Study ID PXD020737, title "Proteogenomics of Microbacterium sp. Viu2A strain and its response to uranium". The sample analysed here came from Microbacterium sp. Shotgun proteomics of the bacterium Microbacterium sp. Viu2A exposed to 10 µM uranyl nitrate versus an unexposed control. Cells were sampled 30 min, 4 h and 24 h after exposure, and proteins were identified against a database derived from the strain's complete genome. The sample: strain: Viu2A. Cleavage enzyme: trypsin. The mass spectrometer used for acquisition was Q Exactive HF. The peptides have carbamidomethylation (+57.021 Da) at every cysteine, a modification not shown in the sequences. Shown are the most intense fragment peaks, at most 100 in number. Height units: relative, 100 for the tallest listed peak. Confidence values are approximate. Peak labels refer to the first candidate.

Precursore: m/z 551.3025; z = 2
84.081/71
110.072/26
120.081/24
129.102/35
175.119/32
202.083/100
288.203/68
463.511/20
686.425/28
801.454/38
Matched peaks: y1 +R at 175.12 | y2 +L at 288.20 | y6 at 686.43 | y7 +D at 801.45 | b2 +SN at 202.08
Top hit: SNVDALVDLR
P(correct): 0.90
Formula: C46H80N14O17; Theoretical neutral mass: 1100.5826 Da; Error: +7.1 ppm; Intensity explained: 60%; Backbone bonds with an ion: 5 of 9; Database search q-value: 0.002